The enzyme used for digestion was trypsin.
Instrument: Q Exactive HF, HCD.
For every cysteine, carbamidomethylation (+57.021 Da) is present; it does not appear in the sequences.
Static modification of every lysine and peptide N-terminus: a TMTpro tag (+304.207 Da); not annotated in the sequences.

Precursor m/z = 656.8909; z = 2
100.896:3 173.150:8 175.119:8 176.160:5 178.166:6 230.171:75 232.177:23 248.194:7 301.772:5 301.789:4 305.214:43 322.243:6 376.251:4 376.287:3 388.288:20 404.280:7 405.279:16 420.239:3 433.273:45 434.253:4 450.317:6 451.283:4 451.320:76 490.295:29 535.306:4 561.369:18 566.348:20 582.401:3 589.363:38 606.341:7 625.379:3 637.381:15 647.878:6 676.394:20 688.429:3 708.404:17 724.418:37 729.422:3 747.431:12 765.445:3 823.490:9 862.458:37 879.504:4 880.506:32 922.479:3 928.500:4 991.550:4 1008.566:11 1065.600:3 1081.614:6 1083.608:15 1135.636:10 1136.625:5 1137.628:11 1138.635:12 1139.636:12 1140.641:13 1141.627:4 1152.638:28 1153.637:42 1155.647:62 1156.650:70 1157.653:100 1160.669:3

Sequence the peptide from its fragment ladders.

Precursor m/z = 656.8909, charge = 2+, neutral mass = 1311.767 Da.

From a start of water plus a proton (19.018), the y ions read from the C-terminal end:
y1 451.320: +432.302 = K(+304.21)
y2 566.348: +115.028 = D
y3 637.381: +71.033 = A
y4 724.418: +87.037 = S
y5 823.490: +99.072 = V
y6 880.506: +57.016 = G
Last y ion to MH+: 432.27 = Q with the terminal +304.21

b fragments, read from the N-terminus, starting with one proton (1.007):
b1 433.273: +432.266 = Q with the terminal +304.21
b2 490.295: +57.022 = G
b3 589.363: +99.068 = V
b4 676.394: +87.031 = S
b5 747.431: +71.037 = A
b6 862.458: +115.027 = D
From: last b ion; to: whole peptide (MH+ - H2O); difference: 432.31 = K(+304.21)

The matching peptide is QGVSADK; 1311.764 Da is its calculated mass.

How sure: 99%
Annotation: y1 at 451.320 | b1 at 433.273 | intact tag at 305.214 | b3 at 589.363 | y4 at 724.418 | b6 at 862.458 | y6 at 880.506 | b2 at 490.295 | b4 at 676.394 | y2 at 566.348 | a3 at 561.369 | a1 at 405.279 | y3 at 637.381 | b5 at 747.431 | y5 at 823.490 | precursor-H2O++ at 647.878 | b5-H2O at 729.422